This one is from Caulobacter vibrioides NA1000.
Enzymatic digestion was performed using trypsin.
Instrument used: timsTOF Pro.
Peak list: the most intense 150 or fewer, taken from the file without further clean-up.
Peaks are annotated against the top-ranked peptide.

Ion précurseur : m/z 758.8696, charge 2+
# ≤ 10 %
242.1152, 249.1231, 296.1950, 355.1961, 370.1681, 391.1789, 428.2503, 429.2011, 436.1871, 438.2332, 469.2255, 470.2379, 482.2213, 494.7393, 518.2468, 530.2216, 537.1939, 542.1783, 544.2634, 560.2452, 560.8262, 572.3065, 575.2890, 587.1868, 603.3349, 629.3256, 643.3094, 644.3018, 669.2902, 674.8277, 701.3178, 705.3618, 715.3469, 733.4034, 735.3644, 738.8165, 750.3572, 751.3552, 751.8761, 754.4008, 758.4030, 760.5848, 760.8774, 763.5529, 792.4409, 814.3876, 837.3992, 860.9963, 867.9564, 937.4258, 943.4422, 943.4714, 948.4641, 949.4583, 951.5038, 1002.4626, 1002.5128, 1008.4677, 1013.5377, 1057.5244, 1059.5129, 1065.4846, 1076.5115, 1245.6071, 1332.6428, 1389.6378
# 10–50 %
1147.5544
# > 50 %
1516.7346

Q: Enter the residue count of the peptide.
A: Length: 14 residues.

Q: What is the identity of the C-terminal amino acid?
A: K = lysine.

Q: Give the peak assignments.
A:
391.18: y3
948.46: y8
1076.51: y9
1147.55: y10
1332.64: y12
715.35: y13++
242.12: b3
370.17: b4
750.36: p-NH3++

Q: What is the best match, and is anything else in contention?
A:
- SPGQAQLMEAIDEK | 99%